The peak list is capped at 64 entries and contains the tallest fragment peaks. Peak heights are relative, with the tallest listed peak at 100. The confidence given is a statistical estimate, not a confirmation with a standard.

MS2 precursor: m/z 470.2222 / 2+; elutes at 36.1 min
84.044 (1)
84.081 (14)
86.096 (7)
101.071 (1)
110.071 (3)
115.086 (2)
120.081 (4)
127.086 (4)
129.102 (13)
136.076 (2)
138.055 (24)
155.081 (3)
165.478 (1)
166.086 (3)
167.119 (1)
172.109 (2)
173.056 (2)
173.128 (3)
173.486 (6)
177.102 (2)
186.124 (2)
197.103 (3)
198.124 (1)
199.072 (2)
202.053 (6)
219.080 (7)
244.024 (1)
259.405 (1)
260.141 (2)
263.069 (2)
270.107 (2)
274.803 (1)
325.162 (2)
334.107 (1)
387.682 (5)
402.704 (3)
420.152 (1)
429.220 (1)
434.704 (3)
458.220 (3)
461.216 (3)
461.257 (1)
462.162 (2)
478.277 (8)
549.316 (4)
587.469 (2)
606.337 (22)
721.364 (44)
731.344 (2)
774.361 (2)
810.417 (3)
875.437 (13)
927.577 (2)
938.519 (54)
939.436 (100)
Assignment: AM[Oxidation]DGAGRVF, confident, 99%
Molecular formula: C39H62N12O13S
Calculated monoisotopic mass: 938.4280 Da
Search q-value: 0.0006
Measured neutral mass: 938.430 Da
Order not fixed by the main ion series: G6-V8
Ions assigned:
84.044 (1) ?
84.081 (14) ?
86.096 (7) ?
101.071 (1) ?
110.071 (3) ?
115.086 (2) ?
120.081 (4) immonium F
127.086 (4) ?
129.102 (13) ?
136.076 (2) ?
138.055 (24) ?
155.081 (3) b2-64
165.478 (1) ?
166.086 (3) y1
167.119 (1) ?
172.109 (2) ?
173.056 (2) ?
173.128 (3) ?
173.486 (6) ?
177.102 (2) ?
186.124 (2) ?
197.103 (3) ?
198.124 (1) ?
199.072 (2) ?
202.053 (6) ?
219.080 (7) b2
244.024 (1) ?
259.405 (1) ?
260.141 (2) ?
263.069 (2) ?
270.107 (2) b3-64
274.803 (1) ?
325.162 (2) ?
334.107 (1) b3
387.682 (5) b8^2
402.704 (3) y8-64^2
420.152 (1) ?
429.220 (1) ?
434.704 (3) y8^2
458.220 (3) ?
461.216 (3) parent-18^2
461.257 (1) ?
462.162 (2) b5
478.277 (8) y4
549.316 (4) y5
587.469 (2) ?
606.337 (22) y6
721.364 (44) y7
731.344 (2) ?
774.361 (2) b8
810.417 (3) ?
875.437 (13) ?
927.577 (2) ?
938.519 (54) ?
939.436 (100) parent

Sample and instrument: Species of origin: Homo sapiens. Conditions of this sample: run type: fraction series; strain: SK-N-MC expressing HLA-A*02:01; material: cells; health: Ewing sarcoma; treatment: untreated; extract: HLA class I peptides (bb7.2 immunoprecipitation); fraction: 7. Note that the peptides were measured with no protease digestion. Spectrometer: Orbitrap Fusion.